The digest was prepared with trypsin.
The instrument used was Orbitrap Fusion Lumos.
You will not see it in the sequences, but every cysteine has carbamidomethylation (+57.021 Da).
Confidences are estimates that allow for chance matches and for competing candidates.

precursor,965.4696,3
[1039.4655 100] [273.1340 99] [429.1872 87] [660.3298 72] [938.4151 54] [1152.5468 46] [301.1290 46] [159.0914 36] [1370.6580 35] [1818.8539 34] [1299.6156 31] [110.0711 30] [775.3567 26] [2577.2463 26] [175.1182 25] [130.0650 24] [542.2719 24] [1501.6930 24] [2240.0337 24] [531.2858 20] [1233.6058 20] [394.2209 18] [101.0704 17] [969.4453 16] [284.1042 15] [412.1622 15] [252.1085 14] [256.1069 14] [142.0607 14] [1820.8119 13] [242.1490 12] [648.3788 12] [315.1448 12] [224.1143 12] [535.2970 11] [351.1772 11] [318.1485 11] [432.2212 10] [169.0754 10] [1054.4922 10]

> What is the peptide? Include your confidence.
NWQLLAVNHPGYMAFLTYDEVQER, secure, 99%

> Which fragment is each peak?
Imm-Q 101.0704
Imm-H 110.0711
Imm-W 159.0914
y1 175.1182
internal-NH-CO 224.1143
internal-QL 242.1490
internal-NH 252.1085
a2 273.1340
b2-NH3 284.1042
b2 301.1290
internal-WQ 315.1448
internal-VNH 351.1772
b3-NH3 412.1622
b3 429.1872
y3 432.2212
y4 531.2858
b4 542.2719
y5 660.3298
y6 775.3567
y7 938.4151
y16-H2O 2+ 969.4453
y8 1039.4655
y9 1152.5468
y21 2+ 1233.6058
y10 1299.6156
y11 1370.6580
y12 1501.6930
y19 2240.0337
y22-NH3 2577.2463

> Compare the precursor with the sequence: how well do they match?
A theoretical m/z of 965.4692 puts the error at +0.4 ppm.

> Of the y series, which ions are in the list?
y1, y3, y4, y5, y6, y7, y8, y9, y10, y11, y12, y19 and y21.

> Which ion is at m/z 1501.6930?
You are looking at y12 at m/z 1501.6930, which corresponds to the last 12 residues (MAFLTYDEVQER), charge 1+.